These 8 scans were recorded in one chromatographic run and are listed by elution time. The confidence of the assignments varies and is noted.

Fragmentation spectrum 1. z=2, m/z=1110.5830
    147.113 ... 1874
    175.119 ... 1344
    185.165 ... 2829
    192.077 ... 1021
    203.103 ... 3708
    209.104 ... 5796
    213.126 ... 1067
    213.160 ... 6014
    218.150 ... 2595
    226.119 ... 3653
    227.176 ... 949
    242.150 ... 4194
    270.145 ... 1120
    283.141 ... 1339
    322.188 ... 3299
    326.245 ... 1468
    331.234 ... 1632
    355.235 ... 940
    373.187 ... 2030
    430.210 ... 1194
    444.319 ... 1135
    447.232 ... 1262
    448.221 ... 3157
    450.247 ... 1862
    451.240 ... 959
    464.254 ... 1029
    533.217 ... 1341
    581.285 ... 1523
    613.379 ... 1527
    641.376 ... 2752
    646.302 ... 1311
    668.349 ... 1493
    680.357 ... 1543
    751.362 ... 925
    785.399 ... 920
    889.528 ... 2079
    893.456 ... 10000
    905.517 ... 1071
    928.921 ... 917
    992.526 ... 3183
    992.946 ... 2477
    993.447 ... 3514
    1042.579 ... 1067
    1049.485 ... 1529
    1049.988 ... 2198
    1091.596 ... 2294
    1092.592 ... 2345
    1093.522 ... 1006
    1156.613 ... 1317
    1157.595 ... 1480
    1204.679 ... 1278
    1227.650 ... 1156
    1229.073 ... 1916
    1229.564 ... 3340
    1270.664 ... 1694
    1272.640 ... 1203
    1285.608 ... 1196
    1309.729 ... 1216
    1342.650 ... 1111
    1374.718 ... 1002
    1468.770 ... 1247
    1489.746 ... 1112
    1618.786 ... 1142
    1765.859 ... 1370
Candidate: VLIQFEDFANHNAFELLAK isolated at M+1, 99%
Labelled peaks: {"b2": 213.160, "a2": 185.165, "y2": 218.150, "y1": 147.113, "y3": 331.234, "b3": 326.245, "y15": 1765.859, "y10": 1156.613, "y11": 1227.650, "y14": 1618.786, "y4": 444.319, "y13": 1489.746, "y8": 905.517, "y9": 1042.579, "y12": 1374.718, "internal LIQ": 355.235}

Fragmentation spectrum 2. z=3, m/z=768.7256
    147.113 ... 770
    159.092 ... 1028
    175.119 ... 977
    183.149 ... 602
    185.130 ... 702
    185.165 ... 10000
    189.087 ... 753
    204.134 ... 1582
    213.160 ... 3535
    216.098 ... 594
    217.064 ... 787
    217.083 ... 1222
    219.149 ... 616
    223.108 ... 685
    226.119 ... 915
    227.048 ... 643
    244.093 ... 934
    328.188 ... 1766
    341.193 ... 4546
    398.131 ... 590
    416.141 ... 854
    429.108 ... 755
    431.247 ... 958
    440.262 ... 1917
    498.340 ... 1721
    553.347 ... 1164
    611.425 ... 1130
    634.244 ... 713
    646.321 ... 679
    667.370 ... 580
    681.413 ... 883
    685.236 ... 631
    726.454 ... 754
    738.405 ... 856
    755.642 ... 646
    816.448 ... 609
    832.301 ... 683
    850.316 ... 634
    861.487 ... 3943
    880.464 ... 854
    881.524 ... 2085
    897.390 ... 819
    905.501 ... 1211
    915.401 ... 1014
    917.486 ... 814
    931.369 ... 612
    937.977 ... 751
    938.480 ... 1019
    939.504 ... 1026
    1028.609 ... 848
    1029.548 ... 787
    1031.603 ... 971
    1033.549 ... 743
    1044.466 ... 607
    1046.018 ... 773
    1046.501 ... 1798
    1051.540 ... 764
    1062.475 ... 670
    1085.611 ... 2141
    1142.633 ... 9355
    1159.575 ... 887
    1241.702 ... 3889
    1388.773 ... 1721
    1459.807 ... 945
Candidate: LVDTN(+0.98)GAGDAFVGGFLSQLVHGK isolated at M+1, 90%
Labelled peaks: {"a2": 185.165, "y11": 1142.633, "y3": 341.193, "y12": 1241.702, "b2": 213.160, "y10": 1085.611, "y8": 881.524, "y4": 440.262, "b3": 328.188, "y13": 1388.773, "y2": 204.134, "internal DT": 217.083, "y5": 553.347, "y19^2 M+1": 938.480, "b10": 915.401, "y14": 1459.807, "internal N(+0.98)GA": 244.093, "y18^2": 880.464, "b10-H2O": 897.390, "y21^2": 1046.018, "y1": 147.113, "internal DT-CO": 189.087, "y19^2": 937.977, "b11": 1062.475, "b11-H2O": 1044.466, "internal SQ": 216.098}

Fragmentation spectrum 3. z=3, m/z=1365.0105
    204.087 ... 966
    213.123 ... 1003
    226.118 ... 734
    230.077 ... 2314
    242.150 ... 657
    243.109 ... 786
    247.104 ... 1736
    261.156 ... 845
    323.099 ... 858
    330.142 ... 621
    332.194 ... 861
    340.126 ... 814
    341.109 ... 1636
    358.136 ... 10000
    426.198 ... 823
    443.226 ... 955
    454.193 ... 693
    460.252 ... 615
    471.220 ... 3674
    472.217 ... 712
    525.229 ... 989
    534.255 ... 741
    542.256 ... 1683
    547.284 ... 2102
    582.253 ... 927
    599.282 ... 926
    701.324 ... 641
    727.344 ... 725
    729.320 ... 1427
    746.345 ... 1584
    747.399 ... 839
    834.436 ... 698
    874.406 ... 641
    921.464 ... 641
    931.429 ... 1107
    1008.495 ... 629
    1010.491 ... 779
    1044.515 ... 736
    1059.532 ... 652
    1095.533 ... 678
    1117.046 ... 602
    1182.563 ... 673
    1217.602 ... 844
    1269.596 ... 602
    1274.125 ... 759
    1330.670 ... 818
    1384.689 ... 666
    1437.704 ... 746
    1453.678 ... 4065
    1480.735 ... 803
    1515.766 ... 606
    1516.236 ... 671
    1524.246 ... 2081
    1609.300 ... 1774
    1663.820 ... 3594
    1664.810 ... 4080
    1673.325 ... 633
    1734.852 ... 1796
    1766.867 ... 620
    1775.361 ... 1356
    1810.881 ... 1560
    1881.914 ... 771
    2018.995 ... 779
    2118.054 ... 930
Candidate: DNQIAGFQGISSNVLNSIDVHFAPLPSSSSSSSSLSQANK isolated at M+2, 99%
Labelled peaks: {"b3": 358.136, "y33-NH3^2": 1664.810, "y15": 1453.678, "b4": 471.220, "y17": 1663.820, "b2": 230.077, "y5": 547.284, "y30^2": 1524.246, "y18": 1734.852, "y32^2": 1609.300, "b5": 542.256, "b3-NH3": 341.109, "b7": 746.345, "y36^2": 1810.881, "b7-NH3": 729.320, "y35^2": 1775.361, "b9": 931.429, "b5-NH3": 525.229, "y4-NH3": 443.226, "y21": 2118.054, "b6-NH3": 582.253, "b6": 599.282, "y3": 332.194, "y2": 261.156, "y7": 747.399, "y26^2": 1330.670, "b3-H2O": 340.126, "y29^2": 1480.735, "internal NQ": 243.109, "y20": 2018.995, "y19": 1881.914, "y25^2": 1274.125, "b10": 1044.515, "y15^2": 727.344, "y8": 834.436, "b4-NH3": 454.193, "y11": 1095.533, "y12": 1182.563, "internal QI": 242.150, "y21^2": 1059.532, "y9": 921.464, "b8": 874.406, "y33^2": 1673.325, "y10": 1008.495, "a3": 330.142, "y35-NH3^2": 1766.867, "y4": 460.252, "y13": 1269.596, "y22^2": 1117.046}

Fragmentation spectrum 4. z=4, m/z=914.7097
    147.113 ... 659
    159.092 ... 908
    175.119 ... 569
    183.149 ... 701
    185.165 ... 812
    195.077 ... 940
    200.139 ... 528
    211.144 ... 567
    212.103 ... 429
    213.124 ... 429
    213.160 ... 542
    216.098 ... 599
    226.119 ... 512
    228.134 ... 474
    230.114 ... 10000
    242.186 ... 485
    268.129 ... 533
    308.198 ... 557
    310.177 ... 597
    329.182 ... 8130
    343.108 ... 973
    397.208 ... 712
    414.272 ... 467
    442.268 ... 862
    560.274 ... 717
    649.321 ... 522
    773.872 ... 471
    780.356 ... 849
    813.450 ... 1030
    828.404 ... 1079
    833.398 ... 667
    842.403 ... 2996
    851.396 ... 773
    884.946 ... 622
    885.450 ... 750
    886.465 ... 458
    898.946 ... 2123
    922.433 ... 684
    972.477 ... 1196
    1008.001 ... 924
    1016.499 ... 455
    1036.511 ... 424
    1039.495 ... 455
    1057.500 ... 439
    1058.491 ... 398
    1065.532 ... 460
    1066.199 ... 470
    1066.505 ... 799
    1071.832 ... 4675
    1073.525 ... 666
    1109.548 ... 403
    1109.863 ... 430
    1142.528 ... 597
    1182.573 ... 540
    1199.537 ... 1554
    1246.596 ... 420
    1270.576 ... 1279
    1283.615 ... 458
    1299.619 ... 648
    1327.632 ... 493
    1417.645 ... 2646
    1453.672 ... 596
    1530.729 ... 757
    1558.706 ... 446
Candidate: TQVIPPLPEDRFLC(+57.02)SFSHIFAGGYAAGYYSYK isolated at M+1, 99%
Labelled peaks: {"b2": 230.114, "b3": 329.182, "y13": 1417.645, "y11": 1199.537, "y12": 1270.576, "b4": 442.268, "y6": 780.356, "internal VI-CO": 185.165, "y7": 851.396, "y14": 1530.729, "y4": 560.274, "y3": 397.208, "internal IP-CO": 183.149, "y8": 922.433, "y1": 147.113, "y2": 310.177, "y10": 1142.528, "y25^2": 1453.672, "internal IP": 211.144, "internal IPP": 308.198, "internal VI": 213.160, "internal QV-CO": 200.139, "internal PPLPED": 649.321, "internal QV": 228.134, "a4": 414.272, "y27^3": 1039.495, "b2-H2O": 212.103, "y29^3": 1109.548}

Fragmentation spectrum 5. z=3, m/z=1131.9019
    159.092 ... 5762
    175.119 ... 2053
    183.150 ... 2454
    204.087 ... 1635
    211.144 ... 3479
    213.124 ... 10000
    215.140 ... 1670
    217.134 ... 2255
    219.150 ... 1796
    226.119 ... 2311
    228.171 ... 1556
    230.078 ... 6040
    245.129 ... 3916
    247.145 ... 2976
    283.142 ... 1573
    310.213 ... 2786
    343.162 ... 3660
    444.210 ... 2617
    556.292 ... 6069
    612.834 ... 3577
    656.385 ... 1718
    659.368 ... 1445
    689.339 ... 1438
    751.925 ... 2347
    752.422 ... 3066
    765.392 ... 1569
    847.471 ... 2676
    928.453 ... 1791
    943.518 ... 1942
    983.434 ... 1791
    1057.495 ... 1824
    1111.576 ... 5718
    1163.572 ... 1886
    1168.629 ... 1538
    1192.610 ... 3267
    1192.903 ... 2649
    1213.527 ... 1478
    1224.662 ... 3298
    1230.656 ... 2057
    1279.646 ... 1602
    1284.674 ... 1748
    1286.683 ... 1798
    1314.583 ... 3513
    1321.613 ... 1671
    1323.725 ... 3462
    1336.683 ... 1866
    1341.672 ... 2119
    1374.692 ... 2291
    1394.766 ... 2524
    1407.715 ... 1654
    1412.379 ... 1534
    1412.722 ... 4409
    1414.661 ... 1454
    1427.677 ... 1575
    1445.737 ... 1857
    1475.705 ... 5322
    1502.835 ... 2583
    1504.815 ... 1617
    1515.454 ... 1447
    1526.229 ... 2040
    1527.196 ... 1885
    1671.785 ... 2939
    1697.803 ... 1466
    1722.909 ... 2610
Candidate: (+57.02)-VVLQRDDVELVAVNDPFITTEYMTYMFK, 10%; or VVLQRDDVE(+57.02)LVAVNDPFITTEYMTYMFK, 5%; or VVLQRDD(+57.02)VELVAVNDPFITTEYMTYMFK, 5%; or VVLQRD(+57.02)DVELVAVNDPFITTEYMTYMFK, 5%
Labelled peaks for the first candidate: {"b9^2": 556.292, "b9": 1111.576, "b10^2": 612.834, "y10": 1314.583, "b11": 1323.725, "b10": 1224.662, "y13": 1671.785, "b15": 1722.909, "b12": 1394.766, "y7": 983.434, "a2": 228.171, "y9": 1213.527, "y5": 689.339}

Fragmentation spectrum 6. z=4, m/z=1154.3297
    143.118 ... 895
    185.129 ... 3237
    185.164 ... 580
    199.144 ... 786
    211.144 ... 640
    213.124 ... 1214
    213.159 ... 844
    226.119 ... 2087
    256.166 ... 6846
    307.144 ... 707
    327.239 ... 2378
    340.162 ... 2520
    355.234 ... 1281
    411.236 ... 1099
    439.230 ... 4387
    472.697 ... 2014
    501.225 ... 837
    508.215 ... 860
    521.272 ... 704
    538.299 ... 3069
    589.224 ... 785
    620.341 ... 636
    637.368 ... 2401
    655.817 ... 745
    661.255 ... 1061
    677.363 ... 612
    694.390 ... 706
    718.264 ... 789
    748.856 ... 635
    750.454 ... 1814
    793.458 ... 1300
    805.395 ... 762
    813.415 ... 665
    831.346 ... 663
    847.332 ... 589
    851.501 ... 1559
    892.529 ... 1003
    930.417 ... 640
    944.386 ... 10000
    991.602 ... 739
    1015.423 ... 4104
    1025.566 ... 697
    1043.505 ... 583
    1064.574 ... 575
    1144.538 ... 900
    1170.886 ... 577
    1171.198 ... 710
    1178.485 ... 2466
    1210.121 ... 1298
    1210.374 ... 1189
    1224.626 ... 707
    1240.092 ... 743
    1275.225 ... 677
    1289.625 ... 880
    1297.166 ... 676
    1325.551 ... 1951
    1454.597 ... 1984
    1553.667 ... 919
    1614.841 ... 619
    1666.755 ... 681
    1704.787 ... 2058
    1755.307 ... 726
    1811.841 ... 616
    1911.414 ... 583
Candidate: LAAVPQNVVVLTPDNFDEIVLDQNKDVLVEFYAPWC(+57.02)GHC(+57.02)K isolated at M+1, 98%
Labelled peaks: {"y7": 944.386, "b3": 256.166, "internal VPQN": 439.230, "y8": 1015.423, "b2": 185.129, "internal PQNVV": 538.299, "internal PQN": 340.162, "y9": 1178.485, "internal PQNVVV": 637.368, "a4": 327.239, "internal PQ": 226.119, "y28^2": 1704.787, "y7^2": 472.697, "y11": 1454.597, "y10": 1325.551, "b8": 793.458, "b4": 355.234, "y5": 661.255, "b9": 892.529, "y12": 1553.667, "y21^2": 1289.625, "y8^2": 508.215, "internal VL": 213.159, "y4": 501.225, "internal PDNFDE": 718.264, "internal VV": 199.144, "internal PDNFD": 589.224, "y20^2": 1240.092, "b10": 991.602, "y29^2": 1755.307, "y2": 307.144, "b7": 694.390, "y13": 1666.755, "y30^2": 1811.841, "b7-NH3": 677.363, "y6": 847.332, "internal VL-CO": 185.164}

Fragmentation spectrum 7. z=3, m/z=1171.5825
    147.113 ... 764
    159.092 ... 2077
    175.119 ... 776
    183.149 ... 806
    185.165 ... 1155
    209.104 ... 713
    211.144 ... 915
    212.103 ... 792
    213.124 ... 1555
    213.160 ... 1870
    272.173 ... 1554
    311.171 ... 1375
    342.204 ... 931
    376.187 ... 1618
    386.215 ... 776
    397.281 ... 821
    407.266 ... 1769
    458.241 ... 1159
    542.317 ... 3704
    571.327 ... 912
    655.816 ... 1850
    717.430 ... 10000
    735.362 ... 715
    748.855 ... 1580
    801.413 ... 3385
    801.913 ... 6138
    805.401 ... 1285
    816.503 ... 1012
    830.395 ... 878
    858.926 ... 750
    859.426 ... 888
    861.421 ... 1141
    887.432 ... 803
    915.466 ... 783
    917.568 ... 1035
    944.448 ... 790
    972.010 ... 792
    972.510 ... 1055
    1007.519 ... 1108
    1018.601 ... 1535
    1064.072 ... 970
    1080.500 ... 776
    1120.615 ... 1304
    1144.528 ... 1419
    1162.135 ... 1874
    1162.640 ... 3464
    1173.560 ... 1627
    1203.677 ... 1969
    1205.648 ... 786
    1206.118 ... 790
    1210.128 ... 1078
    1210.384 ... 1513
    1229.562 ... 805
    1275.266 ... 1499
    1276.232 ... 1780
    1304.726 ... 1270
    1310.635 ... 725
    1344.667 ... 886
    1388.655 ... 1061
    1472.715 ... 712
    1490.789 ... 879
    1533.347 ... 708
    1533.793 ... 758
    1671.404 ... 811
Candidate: VLELDEM(+15.99)SDGGEIQSALSEWTGQTTVPNVFIK isolated at M+3, 85%
Labelled peaks: {"y6": 717.430, "y14-NH3^2": 801.913, "y14-H2O^2": 801.413, "imm. W": 159.092, "y11": 1203.677, "b2": 213.160, "y3": 407.266, "y9": 1018.601, "internal VPN": 311.171, "y12": 1304.726, "internal PNVF": 458.241, "a2": 185.165, "y7": 816.503, "b3": 342.204, "internal PNVFI": 571.327, "y13": 1490.789, "y1": 147.113}

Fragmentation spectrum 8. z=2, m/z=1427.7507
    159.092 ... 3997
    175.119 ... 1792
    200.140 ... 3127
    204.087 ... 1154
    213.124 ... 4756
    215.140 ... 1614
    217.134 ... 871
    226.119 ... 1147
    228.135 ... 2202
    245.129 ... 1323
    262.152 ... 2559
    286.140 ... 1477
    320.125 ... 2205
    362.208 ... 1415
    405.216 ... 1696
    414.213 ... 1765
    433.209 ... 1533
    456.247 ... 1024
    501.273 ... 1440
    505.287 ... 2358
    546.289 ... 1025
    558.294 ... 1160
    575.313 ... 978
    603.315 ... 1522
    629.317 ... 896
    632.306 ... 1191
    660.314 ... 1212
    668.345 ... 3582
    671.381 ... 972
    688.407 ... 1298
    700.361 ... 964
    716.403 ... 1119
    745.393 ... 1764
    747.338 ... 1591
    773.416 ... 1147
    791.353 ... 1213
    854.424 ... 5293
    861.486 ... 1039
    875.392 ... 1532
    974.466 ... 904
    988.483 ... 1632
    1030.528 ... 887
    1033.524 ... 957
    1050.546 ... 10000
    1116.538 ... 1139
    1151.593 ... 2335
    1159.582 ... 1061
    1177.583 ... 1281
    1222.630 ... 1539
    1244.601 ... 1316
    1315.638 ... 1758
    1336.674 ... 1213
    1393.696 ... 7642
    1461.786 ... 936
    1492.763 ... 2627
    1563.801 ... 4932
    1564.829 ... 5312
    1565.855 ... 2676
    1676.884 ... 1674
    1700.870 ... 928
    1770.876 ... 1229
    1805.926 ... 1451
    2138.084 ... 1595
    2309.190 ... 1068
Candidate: FDGLLGLGFQEIAVGNATPVWYNMLK isolated at M+1, 99%
Labelled peaks: {"y8": 1050.546, "y12": 1393.696, "y6": 854.424, "y14": 1563.801, "imm. W": 159.092, "y5": 668.345, "y13": 1492.763, "y9": 1151.593, "b3": 320.125, "internal GLG": 228.135, "a4": 405.216, "y15": 1676.884, "y19": 2138.084, "y10": 1222.630, "b4": 433.209, "b6": 603.315, "internal DGL": 286.140, "y16": 1805.926, "a7": 688.407, "b11": 1177.583, "internal PVWYNM": 791.353, "y11": 1336.674, "internal PVWYN": 660.314, "b8": 773.416, "b7": 716.403, "b11-H2O": 1159.582, "b5": 546.289, "y8-NH3": 1033.524, "b10-H2O": 1030.528}

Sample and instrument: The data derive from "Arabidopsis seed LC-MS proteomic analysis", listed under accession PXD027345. Source organism: Arabidopsis thaliana. Freeze-dried seeds extracted in Tris/sucrose/KCl/MgCl2 buffer with cycloheximide and chloramphenicol; chloroform/methanol precipitation; tryptic digest; Oasis HLB SPE cleanup; nanoAcquity 2-D UPLC coupled to Q Exactive HF. Sample details: strain: Columbia-0; material: germinating seeds; genotype: wild type; extract: total protein, chloroform/methanol precipitation, tryptic digest. Digestion protease: trypsin. Instrument: Q Exactive HF, HCD.